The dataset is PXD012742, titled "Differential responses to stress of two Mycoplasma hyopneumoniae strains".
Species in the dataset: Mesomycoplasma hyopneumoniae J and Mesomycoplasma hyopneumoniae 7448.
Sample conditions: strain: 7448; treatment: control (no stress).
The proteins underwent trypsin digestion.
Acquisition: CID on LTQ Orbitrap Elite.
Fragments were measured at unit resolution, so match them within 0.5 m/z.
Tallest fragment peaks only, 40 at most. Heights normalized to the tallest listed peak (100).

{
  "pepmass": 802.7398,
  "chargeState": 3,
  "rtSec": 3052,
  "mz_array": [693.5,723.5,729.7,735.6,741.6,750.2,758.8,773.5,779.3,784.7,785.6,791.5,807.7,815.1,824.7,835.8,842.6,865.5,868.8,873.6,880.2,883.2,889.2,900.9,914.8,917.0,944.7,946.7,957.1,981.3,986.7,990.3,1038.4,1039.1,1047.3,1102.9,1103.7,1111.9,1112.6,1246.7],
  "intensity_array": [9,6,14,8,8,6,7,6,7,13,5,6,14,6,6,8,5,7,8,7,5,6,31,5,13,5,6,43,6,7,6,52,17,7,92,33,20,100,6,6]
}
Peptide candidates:
#1 ALENSDYDIDLAINWLNKNGK	0.90
PTMs: none
Formula: C106H164N28O36
Share of listed intensity explained: 61%
Bonds covered: 7 of 20
Protein match: Elongation factor Ts (tsf, Q4A8V6)
Organism: Mesomycoplasma hyopneumoniae
Residues whose order the peaks leave open: A1-L2, D8-I9, D10-K21
What each peak is: y(12)^2 (693.5), y(19)^3 or y(13)-NH3^2 (741.6), y(14)^2 (807.7), y(15)^2 (889.2), b(16)-H2O^2 (914.8), y(16)^2 (946.7), y(17)^2 (990.3), y(18)-H2O^2 or y(18)-NH3^2 (1038.4), y(18)^2 (1047.3), y(19)^2 (1111.9)